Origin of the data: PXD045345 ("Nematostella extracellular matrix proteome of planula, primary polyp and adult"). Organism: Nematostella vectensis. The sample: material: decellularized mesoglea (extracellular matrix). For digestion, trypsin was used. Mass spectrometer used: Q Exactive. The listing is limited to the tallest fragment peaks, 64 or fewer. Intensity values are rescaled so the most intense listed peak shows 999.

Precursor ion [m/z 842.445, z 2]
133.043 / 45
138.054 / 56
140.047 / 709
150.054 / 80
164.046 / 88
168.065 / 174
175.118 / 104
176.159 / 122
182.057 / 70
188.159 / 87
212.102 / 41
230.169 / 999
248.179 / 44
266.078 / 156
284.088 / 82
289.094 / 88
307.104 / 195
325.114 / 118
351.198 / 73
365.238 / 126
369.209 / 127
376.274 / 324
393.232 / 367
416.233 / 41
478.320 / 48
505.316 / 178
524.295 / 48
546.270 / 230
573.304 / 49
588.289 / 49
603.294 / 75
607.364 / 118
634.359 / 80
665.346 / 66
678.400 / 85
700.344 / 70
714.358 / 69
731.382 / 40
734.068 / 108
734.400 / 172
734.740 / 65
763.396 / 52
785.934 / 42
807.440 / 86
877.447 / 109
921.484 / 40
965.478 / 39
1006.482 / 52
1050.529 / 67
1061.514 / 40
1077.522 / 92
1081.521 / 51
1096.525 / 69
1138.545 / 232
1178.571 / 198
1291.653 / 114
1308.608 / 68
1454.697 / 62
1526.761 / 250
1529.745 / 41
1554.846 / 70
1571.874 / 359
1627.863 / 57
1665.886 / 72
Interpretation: (tmt)-YITAENEEEK(tmt)
Chance of being right: 0.99
Modifications: a TMT 6/10/11-plex tag on the N-terminus and a TMT 6/10/11-plex tag on K10; Chemical formula: C68[13C]8H120N14[15N]2O26; Calculated monoisotopic mass: 1682.8769 Da; Explained intensity: 39%; Backbone bonds with an ion: 9 of 9; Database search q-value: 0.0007; From protein: PH domain-containing protein (NEMVEDRAFT_v1g239456, A7RMV2); Position in protein: 45-54; Taxon: Nematostella vectensis; Observed mass: 1682.875 Da; Order not shown by the fragments: none
Peak identities: 230.169 (whole tag), 365.238 (a_1), 376.274 (y_1), 393.232 (b_1), 478.320 (a_2), 505.316 (y_2), 607.364 (b_3), 634.359 (y_3), 678.400 (b_4), 763.396 (y_4), 807.440 (b_5), 877.447 (y_5), 921.484 (b_6), 1006.482 (y_6), 1050.529 (b_7), 1077.522 (y_7), 1178.571 (y_8), 1291.653 (y_9), 1308.608 (b_9)